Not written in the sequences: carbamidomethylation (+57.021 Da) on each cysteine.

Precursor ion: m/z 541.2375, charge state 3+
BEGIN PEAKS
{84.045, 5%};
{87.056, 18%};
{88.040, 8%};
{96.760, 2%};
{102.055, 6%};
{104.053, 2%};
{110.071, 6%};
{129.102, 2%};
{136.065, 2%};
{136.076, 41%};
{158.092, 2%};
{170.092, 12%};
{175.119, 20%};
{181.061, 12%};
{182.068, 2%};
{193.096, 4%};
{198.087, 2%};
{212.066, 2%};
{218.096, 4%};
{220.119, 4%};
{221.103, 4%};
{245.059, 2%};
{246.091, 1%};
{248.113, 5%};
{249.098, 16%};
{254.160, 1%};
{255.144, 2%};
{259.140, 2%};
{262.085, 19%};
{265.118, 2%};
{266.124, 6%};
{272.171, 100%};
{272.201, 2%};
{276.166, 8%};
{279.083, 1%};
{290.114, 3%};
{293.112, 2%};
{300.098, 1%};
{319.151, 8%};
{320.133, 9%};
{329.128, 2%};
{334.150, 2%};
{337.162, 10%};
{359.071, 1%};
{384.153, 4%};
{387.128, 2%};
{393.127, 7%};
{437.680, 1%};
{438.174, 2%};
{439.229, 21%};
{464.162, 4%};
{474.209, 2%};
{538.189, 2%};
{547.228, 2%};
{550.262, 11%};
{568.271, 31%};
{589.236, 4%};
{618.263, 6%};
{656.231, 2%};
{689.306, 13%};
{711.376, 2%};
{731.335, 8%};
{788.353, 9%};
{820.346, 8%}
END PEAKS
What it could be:
1. QHAPGDNNGYEYTR (confidence 99%)
Modified residues: none
Error: -0.6 ppm
Bond coverage: 8 of 13
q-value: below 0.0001
Measured neutral mass: 1620.691 Da
Residues the ladder does not order: Q1-H2, P4-N8
Assigned peaks: imm(E-H2O) at 84.045, imm(N) at 87.056, imm(D) at 88.040, imm(E) at 102.055, imm(H) at 110.071, imm(Y) at 136.076, y1-NH3 at 158.092, y1 at 175.119, y3 2+ at 220.119, b2-H2O at 248.113, b2-NH3 at 249.098, y2-NH3 at 259.140, int(YT) at 265.118, b2 at 266.124, y2 at 276.166, int(YE) at 293.112, b3-H2O at 319.151, b3-NH3 at 320.133, b3 at 337.162, int(PGDN) at 384.153, y3 at 439.229, b5-NH3 at 474.209, y4-H2O at 550.262, y4 at 568.271, b6-NH3 at 589.236, y5 at 731.335, y6 at 788.353
Looks chimeric with: NM(+15.99)MAACDPR (2+), giving b2 at 262.085, y2 at 272.171, b3 at 393.127, b4 at 464.162, y4 at 547.228, y5 at 618.263, y6 at 689.306, y7 at 820.346

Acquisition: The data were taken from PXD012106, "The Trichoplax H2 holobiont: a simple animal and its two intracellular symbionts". Sample organism: Trichoplax sp. H2. FASP digestion of pooled Trichoplax (10 or 30 animals), 0.8-3 ug peptide, nanoLC 75 cm C18 column with 460 min gradient, Q Exactive Plus. The sample: material: whole animals. The enzyme used for digestion was trypsin. Fragmentation | HCD.